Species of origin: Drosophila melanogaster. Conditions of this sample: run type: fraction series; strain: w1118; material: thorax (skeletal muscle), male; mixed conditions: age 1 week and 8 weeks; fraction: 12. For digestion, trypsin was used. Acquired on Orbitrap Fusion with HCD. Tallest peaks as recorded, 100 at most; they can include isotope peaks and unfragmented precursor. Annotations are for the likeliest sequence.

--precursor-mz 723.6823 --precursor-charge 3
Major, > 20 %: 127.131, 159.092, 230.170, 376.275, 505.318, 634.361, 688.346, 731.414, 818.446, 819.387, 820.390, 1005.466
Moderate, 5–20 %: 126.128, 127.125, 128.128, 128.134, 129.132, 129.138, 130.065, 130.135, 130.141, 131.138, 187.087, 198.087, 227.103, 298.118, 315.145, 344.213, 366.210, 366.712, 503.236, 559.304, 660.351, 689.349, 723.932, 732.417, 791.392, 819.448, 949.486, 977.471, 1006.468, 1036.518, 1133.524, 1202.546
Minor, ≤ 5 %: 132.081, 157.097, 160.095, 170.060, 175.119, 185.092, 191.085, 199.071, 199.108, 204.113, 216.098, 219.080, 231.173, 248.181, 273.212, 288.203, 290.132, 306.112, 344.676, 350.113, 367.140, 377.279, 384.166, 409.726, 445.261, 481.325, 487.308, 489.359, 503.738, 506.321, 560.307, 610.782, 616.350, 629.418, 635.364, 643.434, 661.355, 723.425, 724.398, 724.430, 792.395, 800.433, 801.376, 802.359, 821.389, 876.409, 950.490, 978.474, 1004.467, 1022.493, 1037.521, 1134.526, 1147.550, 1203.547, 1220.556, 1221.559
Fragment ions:
| m/z | ion |
|---|---|
| 376.275 | y1 |
| 505.318 | y2 |
| 634.361 | y3 |
| 731.414 | y4 |
| 366.210 | y4^2 |
| 818.446 | y5 |
| 409.726 | y5^2 |
| 949.486 | y6 |
| 1036.518 | y7 |
| 344.213 | b1 |
| 445.261 | b2 |
| 559.304 | b3 |
| 688.346 | b4 |
| 819.387 | b5 |
| 1005.466 | b6 |
| 1133.524 | b7 |
| 1220.556 | b8 |
| 487.308 | y2-H2O |
| 616.350 | y3-H2O |
| 800.433 | y5-H2O |
| 1147.550 | y8-NH3 |
| 801.376 | b5-H2O |
| 802.359 | b5-NH3 |
| 1202.546 | b8-H2O |
| 660.351 | a4 |
| 791.392 | a5 |
| 977.471 | a6 |
| 157.097 | internal SP-CO |
| 185.092 | internal SP |
| 191.085 | internal SM-CO |
| 198.087 | internal TN-H2O |
| 199.108 | internal PE-CO |
| 216.098 | internal TN |
| 219.080 | internal SM |
| 227.103 | internal PE |
| 306.112 | internal SMS |
| 315.145 | internal WQ |
| 159.092 | imm W |
| 230.170 | cleaved tag |
| 126.128 | reporter ion |
| 127.125 | reporter ion |
| 127.131 | reporter ion |
| 128.128 | reporter ion |
| 128.134 | reporter ion |
| 129.132 | reporter ion |
| 129.138 | reporter ion |
| 130.135 | reporter ion |
| 130.141 | reporter ion |
| 131.138 | reporter ion |
| 160.095 | imm W 13C |
| 231.173 | cleaved tag 13C |
| 366.712 | y4^2 13C |
| 377.279 | y1 13C |
| 506.321 | y2 13C |
| 560.307 | b3 13C |
| 635.364 | y3 13C |
| 661.355 | a4 13C |
| 689.349 | b4 13C |
| 732.417 | y4 13C |
| 792.395 | a5 13C |
| 819.448 | y5 13C |
| 820.390 | b5 13C |
| 821.389 | b5 13C2 |
| 950.490 | y6 13C |
| 978.474 | a6 13C |
| 1006.468 | b6 13C |
| 1037.521 | y7 13C |
| 1134.526 | b7 13C |
| 1203.547 | b8-H2O 13C |
| 1221.559 | b8 13C |
Suggested sequence: [TMT6plex]-NTNEMWQSMSPEEK[TMT6plex]
P(correct): 0.99
Elemental formula: C86[13C]8H147N21[15N]2O31S2 | Calculated monoisotopic mass: 2168.0284 Da | Precursor error: -1.5 ppm | Share of listed intensity explained: 90% | Backbone bonds with an ion: 13 of 13 | From protein: Fatty acyl-CoA reductase (anon-WO0140519.58, Q9VG86) | Species: Drosophila melanogaster